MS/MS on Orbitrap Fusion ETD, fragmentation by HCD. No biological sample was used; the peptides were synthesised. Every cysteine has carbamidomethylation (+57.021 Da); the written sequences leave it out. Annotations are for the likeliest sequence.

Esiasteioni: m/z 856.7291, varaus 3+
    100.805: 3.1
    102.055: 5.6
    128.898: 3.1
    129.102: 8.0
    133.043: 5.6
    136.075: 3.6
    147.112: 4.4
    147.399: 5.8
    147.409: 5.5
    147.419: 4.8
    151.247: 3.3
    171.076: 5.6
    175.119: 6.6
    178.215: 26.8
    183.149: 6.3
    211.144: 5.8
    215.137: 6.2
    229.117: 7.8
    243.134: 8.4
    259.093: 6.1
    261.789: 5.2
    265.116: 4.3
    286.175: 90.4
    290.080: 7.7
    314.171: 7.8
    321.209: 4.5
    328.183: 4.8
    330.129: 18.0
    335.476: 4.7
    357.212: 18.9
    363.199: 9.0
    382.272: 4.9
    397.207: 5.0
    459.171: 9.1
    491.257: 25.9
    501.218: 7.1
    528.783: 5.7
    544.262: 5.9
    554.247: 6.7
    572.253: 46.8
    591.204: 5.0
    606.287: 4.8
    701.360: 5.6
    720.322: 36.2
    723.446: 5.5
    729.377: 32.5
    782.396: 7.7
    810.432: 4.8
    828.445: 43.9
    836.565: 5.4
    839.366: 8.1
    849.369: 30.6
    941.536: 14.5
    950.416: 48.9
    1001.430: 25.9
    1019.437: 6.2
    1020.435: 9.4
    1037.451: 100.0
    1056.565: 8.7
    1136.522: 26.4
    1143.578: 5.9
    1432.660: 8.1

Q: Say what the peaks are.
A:
- y1 +R, 175.119
- y3 +ST, 363.199
- y4 +Q, 491.257
- y5 +D, 606.287
- y6 +N, 720.322
- y7 +E, 849.369
- y8 +T, 950.416
- y9 +S, 1037.451
- y10 +V, 1136.522
- b7, 729.377
- b8 +V, 828.445
- b9 +L, 941.536
- b10 +D, 1056.565
- b10++, 528.783
- b11 +S, 1143.578
- b13 +CE, 1432.660
- y9-H2O, 1019.437
- b8-H2O, 810.432
- internal IE-CO, 215.137
- internal LD, 229.117
- internal IE, 243.134
- internal SVV, 286.175
- internal CE, 290.080
- internal VLD, 328.183
- E immonium, 102.055
- C(cam) immonium, 133.043

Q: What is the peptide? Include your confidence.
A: KIEDGSVVLDSCEVSTENDQSTR
Probability correct: 99%

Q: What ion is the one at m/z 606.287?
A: m/z 606.287 corresponds to y5, i.e. the last 5 residues (DQSTR), charge 1+.